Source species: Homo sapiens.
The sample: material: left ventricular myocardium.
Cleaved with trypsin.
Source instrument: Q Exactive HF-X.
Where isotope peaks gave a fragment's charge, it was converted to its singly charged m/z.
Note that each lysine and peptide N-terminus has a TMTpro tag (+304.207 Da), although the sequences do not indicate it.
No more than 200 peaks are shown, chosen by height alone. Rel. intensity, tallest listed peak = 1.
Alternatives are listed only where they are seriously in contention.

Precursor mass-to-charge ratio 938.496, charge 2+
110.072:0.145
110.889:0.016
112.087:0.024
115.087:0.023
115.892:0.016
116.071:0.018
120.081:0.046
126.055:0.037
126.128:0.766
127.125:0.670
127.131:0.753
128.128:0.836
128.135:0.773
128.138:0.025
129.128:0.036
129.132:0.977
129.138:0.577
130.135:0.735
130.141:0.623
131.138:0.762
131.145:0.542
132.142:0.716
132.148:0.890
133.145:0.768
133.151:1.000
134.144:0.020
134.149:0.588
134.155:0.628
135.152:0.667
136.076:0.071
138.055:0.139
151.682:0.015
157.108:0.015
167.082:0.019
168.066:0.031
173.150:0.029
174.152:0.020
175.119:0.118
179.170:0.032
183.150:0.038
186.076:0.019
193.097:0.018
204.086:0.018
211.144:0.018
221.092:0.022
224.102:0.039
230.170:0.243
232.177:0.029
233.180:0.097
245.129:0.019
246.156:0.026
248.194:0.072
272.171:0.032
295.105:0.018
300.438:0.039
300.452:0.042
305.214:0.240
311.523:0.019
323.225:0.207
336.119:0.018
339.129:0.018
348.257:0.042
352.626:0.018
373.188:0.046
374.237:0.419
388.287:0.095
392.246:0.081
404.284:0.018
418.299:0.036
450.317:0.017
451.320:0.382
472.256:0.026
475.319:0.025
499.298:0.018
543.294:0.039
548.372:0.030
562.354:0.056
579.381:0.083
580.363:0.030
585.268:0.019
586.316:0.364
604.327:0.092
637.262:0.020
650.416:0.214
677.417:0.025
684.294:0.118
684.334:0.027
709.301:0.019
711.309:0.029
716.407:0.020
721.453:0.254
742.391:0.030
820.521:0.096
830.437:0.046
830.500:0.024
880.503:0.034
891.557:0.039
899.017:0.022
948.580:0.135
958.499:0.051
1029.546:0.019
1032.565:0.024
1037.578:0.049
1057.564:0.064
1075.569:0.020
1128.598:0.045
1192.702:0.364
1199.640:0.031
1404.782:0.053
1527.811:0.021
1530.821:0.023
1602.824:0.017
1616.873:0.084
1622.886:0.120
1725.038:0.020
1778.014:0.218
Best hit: S[Phospho]PDPFGAVAAQK
Estimated probability: 99%
Mods: phosphorylation on S1
Elemental formula: C69[13C]14H133N16[15N]4O26P
Organism: Homo sapiens
Order not fixed by the main ion series: P2-D3, P4-F5
Peak labels:
451.32 → y(1) +K
579.38 → y(2) +Q
650.42 → y(3) +A
721.45 → y(4) +A
820.52 → y(5) +V
891.56 → y(6) +A
948.58 → y(7) +G
1192.70 → y(9) +PF
1404.78 → y(11) +PD
684.29 → b(3) +S[Phospho]PD
562.35 → y(2)-NH3
586.32 → b(3)-H3PO4
830.44 → b(5)-H3PO4
958.50 → b(7)-H3PO4
1057.56 → b(8)-H3PO4
1128.60 → b(9)-H3PO4
1199.64 → b(10)-H3PO4
373.19 → internal-PFGA
472.26 → internal-PFGAV
543.29 → internal-PFGAVA
585.27 → internal-PDPFGA
120.08 → immonium F
305.21 → intact tag
126.13 → tag reporter
127.13 → tag reporter
127.13 → tag reporter
128.13 → tag reporter
128.14 → tag reporter
128.14 → tag reporter
129.13 → tag reporter
129.13 → tag reporter
129.14 → tag reporter
130.14 → tag reporter
130.14 → tag reporter
131.14 → tag reporter
131.15 → tag reporter
132.14 → tag reporter
132.15 → tag reporter
133.15 → tag reporter
133.15 → tag reporter
134.14 → tag reporter
134.15 → tag reporter
134.16 → tag reporter
135.15 → tag reporter